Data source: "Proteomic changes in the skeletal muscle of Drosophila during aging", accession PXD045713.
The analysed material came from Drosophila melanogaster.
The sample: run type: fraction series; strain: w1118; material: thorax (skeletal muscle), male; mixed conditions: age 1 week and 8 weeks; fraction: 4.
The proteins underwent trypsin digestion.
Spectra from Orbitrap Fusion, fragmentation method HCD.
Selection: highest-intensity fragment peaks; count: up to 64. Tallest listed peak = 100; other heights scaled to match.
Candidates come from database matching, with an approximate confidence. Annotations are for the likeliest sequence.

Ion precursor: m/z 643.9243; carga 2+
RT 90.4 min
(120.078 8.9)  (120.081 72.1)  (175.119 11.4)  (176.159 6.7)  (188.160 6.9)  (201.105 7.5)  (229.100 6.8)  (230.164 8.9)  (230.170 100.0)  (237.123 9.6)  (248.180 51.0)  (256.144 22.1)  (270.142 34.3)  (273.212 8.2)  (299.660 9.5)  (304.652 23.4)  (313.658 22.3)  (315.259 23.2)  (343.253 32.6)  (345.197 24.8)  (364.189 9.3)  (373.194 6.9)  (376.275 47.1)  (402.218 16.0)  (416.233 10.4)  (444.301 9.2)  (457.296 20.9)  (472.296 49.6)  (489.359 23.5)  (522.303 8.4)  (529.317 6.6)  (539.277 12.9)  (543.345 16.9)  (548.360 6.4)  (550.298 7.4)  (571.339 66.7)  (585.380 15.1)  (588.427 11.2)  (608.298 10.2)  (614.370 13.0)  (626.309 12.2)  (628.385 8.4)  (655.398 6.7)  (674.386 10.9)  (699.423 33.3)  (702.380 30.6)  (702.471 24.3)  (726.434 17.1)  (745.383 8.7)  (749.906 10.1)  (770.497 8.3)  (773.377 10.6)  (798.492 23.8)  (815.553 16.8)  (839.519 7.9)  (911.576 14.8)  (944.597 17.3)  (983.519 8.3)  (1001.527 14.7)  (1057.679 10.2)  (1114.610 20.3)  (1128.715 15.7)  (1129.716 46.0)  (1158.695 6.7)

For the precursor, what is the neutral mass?
Subtract 1.00728 from the m/z and multiply the result by 2: 1285.834 Da.

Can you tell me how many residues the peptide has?
Number of residues: 7.

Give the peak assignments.
376.275 y1 +K(tmt)
489.359 y2 +L
588.427 y3 +V
702.471 y4 +N
815.553 y5 +I
944.597 y6 +E
343.253 b1 +(tmt)-L
472.296 b2 +E
585.380 b3 +I
699.423 b4 +N
798.492 b5 +V
911.576 b6 +L
315.259 a1
444.301 a2
770.497 a5
230.170 whole tag

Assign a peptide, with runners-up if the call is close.
(tmt)-LEINVLK(tmt) (0.99)

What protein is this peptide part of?
non-specific serine/threonine protein kinase (msn, Q9W002), residues 75 to 81; number of other genes with the same peptide: 1.

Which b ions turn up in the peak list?
b1, b2, b3, b4, b5 and b6.

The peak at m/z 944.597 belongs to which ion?
Ion y6 is the peak at m/z 944.597: the last 6 residues (EINVLK), charge 1+.

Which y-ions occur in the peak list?
y1, y2, y3, y4, y5 and y6.